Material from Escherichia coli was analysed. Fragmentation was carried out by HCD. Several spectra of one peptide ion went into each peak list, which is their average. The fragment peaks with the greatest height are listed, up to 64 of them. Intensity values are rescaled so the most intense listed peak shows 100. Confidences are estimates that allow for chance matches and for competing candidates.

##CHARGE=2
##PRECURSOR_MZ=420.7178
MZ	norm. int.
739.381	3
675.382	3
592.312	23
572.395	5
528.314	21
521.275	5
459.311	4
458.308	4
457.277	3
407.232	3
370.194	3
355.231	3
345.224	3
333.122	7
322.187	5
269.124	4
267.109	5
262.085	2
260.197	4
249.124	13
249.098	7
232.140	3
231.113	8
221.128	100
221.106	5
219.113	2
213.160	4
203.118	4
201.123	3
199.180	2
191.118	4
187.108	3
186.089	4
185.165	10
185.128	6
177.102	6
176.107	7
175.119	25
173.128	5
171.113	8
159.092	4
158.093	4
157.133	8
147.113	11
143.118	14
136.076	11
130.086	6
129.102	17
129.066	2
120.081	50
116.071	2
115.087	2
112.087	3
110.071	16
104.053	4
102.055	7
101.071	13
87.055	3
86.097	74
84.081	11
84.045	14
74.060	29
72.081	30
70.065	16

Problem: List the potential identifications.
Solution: TFANM(ox)LK
Certainty: confident
Lower-ranked matches: -

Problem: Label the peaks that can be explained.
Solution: 74.060 -> a1, 84.081 -> immonium K-NH3, 86.097 -> immonium L/I, 87.055 -> immonium N, 104.053 -> immonium M, 120.081 -> immonium F, 129.102 -> y1-H2O, 130.086 -> y1-NH3, 147.113 -> y1, 158.093 -> int(AN-CO), 186.089 -> int(AN), 191.118 -> int(FA-CO), 219.113 -> int(FA), 221.128 -> a2, 231.113 -> b2-H2O, 249.124 -> b2, 260.197 -> y2, 262.085 -> int(NM(ox)), 333.122 -> int(ANM(ox)), 370.194 -> y6(2+), 407.232 -> y3, 457.277 -> y4-CH4SO, 521.275 -> y4, 528.314 -> y5-CH4SO, 592.312 -> y5, 675.382 -> y6-CH4SO, 739.381 -> y6

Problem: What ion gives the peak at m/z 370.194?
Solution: m/z 370.194 is y6(2+): the last 6 residues (FANMLK), charge 2+.

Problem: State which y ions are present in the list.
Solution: y1, y2, y3, y4, y5 and y6.